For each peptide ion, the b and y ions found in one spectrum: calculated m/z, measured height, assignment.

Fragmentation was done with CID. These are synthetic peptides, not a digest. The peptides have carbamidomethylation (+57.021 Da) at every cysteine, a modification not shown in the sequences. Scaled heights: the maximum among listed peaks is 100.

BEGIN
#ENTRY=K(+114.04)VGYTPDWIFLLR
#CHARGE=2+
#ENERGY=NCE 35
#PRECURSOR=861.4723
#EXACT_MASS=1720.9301
       No.        m/z    rel_int Annotation
         1   288.2030          2       y(2)
         2   342.2136         20       b(2)
         3   399.2350          7       b(3)
         4   401.2871          5       y(3)
         5   531.2562          1     b(8)++
         6   548.3555         19       y(4)
         7   562.2984         27       b(4)
         8   661.4396          9       y(5)
         9   662.3585          2    y(10)++
        10   663.3461         40       b(5)
        11   847.5189         17       y(6)
        12   875.4258          4       b(7)
        13   962.5458          2       y(7)
        14  1059.5986         94       y(8)
        15  1061.5051          5       b(8)
        16  1160.6462         66       y(9)
        17  1174.5891          9       b(9)
        18  1321.6576          4      b(10)
        19  1323.7096         14      y(10)
        20  1380.7311        100      y(11)
        21  1434.7416          4      b(11)
        22  1479.7994          4      y(12)
        23  1547.8257          5      b(12)
END

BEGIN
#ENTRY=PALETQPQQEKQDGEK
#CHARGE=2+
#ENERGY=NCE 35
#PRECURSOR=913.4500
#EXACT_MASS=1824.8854
       No.        m/z    rel_int Annotation
         1   282.1812          3       b(3)
         2   333.1768         10       y(3)
         3   411.2238         10       b(4)
         4   448.2038          4       y(4)
         5   512.2715          5       b(5)
         6   576.2624          5       y(5)
         7   593.7886          4    y(10)++
         8   640.3301         19       b(6)
         9   704.3574         12       y(6)
        10   708.3417          6    y(12)++
        11   747.3652          2    b(13)++
        12   772.8630          8    y(13)++
        13   829.4050         21    y(14)++
        14   833.4000          7       y(7)
        15   840.3972          6    b(15)++
        16   865.4414          7       b(8)
        17   961.4585          3       y(8)
        18   993.5000          4       b(9)
        19  1089.5171          1       y(9)
        20  1122.5426          7      b(10)
        21  1186.5698        100      y(10)
        22  1250.6376          4      b(11)
        23  1314.6284          4      y(11)
        24  1378.6962          3      b(12)
        25  1415.6761         14      y(12)
        26  1493.7230         19      b(13)
        27  1544.7188          2      y(13)
        28  1550.7445          1      b(14)
END

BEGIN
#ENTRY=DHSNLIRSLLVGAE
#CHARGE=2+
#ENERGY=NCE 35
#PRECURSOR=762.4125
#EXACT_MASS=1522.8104
       No.        m/z    rel_int Annotation
         1   253.0931          6       b(2)
         2   276.1190          4       y(3)
         3   375.1874         14       y(4)
         4   454.1681          3       b(4)
         5   462.2383          6     b(8)++
         6   488.2715          8       y(5)
         7   518.7803         17     b(9)++
         8   567.2521         14       b(5)
         9   575.3224         52    b(10)++
        10   601.3555          1       y(6)
        11   624.8566        100    b(11)++
        12   653.3673         32    b(12)++
        13   680.3362         20       b(6)
        14   688.8859        100    b(13)++
        15   704.8990          8    y(13)++
        16   836.4373          6       b(7)
        17   844.4887         13       y(8)
        18   923.4694          3       b(8)
        19   957.5728          8       y(9)
        20  1036.5535         20       b(9)
        21  1070.6569          3      y(10)
        22  1149.6375         35      b(10)
        23  1184.6997          4      y(11)
        24  1248.7059         17      b(11)
        25  1271.7318          8      y(12)
END

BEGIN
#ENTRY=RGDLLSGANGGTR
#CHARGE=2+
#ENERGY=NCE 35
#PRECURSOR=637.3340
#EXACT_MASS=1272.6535
       No.        m/z    rel_int Annotation
         1   214.1299          4       b(2)
         2   276.1666          1       y(2)
         3   316.6592          3     y(7)++
         4   321.6821          2     b(6)++
         5   329.1568         64       b(3)
         6   333.1881          4       y(3)
         7   385.7114          1     b(8)++
         8   390.2096          7       y(4)
         9   416.7172          2     y(9)++
        10   442.2408         10       b(4)
        11   471.2436          4    b(10)++
        12   473.2592          2    y(10)++
        13   499.7543          2    b(11)++
        14   504.2525          4       y(5)
        15   530.7727          2    y(11)++
        16   550.2782          2    b(12)++
        17   555.3250         17       b(5)
        18   559.2834          2    y(12)++
        19   575.2896          3       y(6)
        20   632.3110          5       y(7)
        21   642.3569          3       b(6)
        22   699.3784          5       b(7)
        23   719.3431         16       y(8)
        24   770.4155         11       b(8)
        25   832.4272         16       y(9)
        26   884.4584         14       b(9)
        27   941.4799          8      b(10)
        28   945.5112        100      y(10)
        29   998.5014         10      b(11)
        30  1060.5382          8      y(11)
        31  1099.5491         11      b(12)
        32  1117.5596         22      y(12)
END

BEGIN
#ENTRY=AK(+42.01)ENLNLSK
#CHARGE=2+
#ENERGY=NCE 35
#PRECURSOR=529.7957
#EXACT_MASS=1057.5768
       No.        m/z    rel_int Annotation
         1   234.1448         11       y(2)
         2   242.1499         30       b(2)
         3   243.1214          2     b(4)++
         4   347.2289          8       y(3)
         5   371.1925         11       b(3)
         6   456.7429          3     b(8)++
         7   461.2718         14       y(4)
         8   485.2354          6       b(4)
         9   494.2771         15     y(8)++
        10   574.3559          5       y(5)
        11   598.3195          9       b(5)
        12   688.3988         27       y(6)
        13   712.3624          4       b(6)
        14   817.4414        100       y(7)
        15   825.4465         10       b(7)
        16   912.4785          5       b(8)
END

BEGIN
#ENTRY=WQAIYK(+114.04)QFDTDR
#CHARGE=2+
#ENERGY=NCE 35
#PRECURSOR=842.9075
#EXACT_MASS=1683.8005
       No.        m/z    rel_int Annotation
         1   290.1459          4       y(2)
         2   315.1452         35       b(2)
         3   386.1823         44       b(3)
         4   391.1936         28       y(3)
         5   452.7374          1     b(6)++
         6   499.2664         16       b(4)
         7   506.2205         30       y(4)
         8   512.2463          2     y(7)++
         9   590.3009          3     b(8)++
        10   593.7780         11     y(8)++
        11   647.8144          2     b(9)++
        12   650.3200          4     y(9)++
        13   653.2889         39       y(5)
        14   662.3297         10       b(5)
        15   685.8386         47    y(10)++
        16   749.8679          2    y(11)++
        17   755.8517          3    b(11)++
        18   781.3475         58       y(6)
        19   904.4676         26       b(6)
        20  1023.4854         53       y(7)
        21  1032.5261         14       b(7)
        22  1179.5946         13       b(8)
        23  1186.5487        100       y(8)
        24  1294.6215         17       b(9)
        25  1299.6328         42       y(9)
        26  1370.6699         78      y(10)
        27  1395.6692          3      b(10)
        28  1498.7285          2      y(11)
        29  1510.6962          9      b(11)
END

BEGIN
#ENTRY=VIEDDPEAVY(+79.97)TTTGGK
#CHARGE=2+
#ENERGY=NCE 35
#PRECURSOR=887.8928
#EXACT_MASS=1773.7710
       No.        m/z    rel_int Annotation
         1   261.1557          1       y(3)
         2   342.2024          6       b(3)
         3   362.2034          2       y(4)
         4   457.2293          4       b(4)
         5   463.2511          3       y(5)
         6   564.2988         11       y(6)
         7   572.2562         25       b(5)
         8   602.2683         13    y(11)++
         9   659.7817          3    y(12)++
        10   669.3090          1       b(6)
        11   717.2952          2    y(13)++
        12   781.8165         26    y(14)++
        13   798.3516         12       b(7)
        14   807.3284         67       y(7)
        15   838.3586         10    y(15)++
        16   869.3887         25       b(8)
        17   906.3969         25       y(8)
        18   968.4571         30       b(9)
        19   977.4340         27       y(9)
        20  1106.4766          5      y(10)
        21  1203.5293        100      y(11)
        22  1211.4868          7      b(10)
        23  1312.5344          2      b(11)
        24  1318.5563         17      y(12)
        25  1413.5822          2      b(12)
        26  1433.5833         17      y(13)
        27  1514.6298          2      b(13)
        28  1562.6257          6      y(14)
END

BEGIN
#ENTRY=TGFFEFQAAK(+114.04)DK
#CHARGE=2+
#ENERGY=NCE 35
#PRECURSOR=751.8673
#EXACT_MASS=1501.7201
       No.        m/z    rel_int Annotation
         1   262.1397         13       y(2)
         2   306.1448         17       b(3)
         3   453.2133          8       b(4)
         4   461.2431          3     y(7)++
         5   504.2776         44       y(3)
         6   525.7643          2     y(8)++
         7   575.3148         60       y(4)
         8   582.2559         22       b(5)
         9   599.2986         28     y(9)++
        10   621.3011          2    b(10)++
        11   646.3519         79       y(5)
        12   672.8328         32    y(10)++
        13   678.8146          2    b(11)++
        14   701.3435         11    y(11)++
        15   729.3243         17       b(6)
        16   774.4105         41       y(6)
        17   857.3828         12       b(7)
        18   921.4789        100       y(7)
        19   928.4199         15       b(8)
        20   999.4570         13       b(9)
        21  1050.5215         58       y(8)
        22  1197.5898         34       y(9)
        23  1241.5950         20      b(10)
        24  1344.6583          1      y(10)
        25  1356.6219         11      b(11)
END

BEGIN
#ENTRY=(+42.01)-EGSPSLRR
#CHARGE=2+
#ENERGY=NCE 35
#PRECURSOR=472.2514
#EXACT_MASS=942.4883
       No.        m/z    rel_int Annotation
         1   175.1190         12       y(1)
         2   229.0819          7       b(2)
         3   314.6981         21     y(5)++
         4   316.1139          4       b(3)
         5   331.2201          1       y(2)
         6   358.2141          5     y(6)++
         7   385.1956          2     b(7)++
         8   386.7249        100     y(7)++
         9   444.3041          3       y(3)
        10   531.3362          1       y(4)
        11   613.2828          1       b(6)
        12   628.3889          6       y(5)
        13   769.3839         14       b(7)
        14   772.4424          1       y(7)
END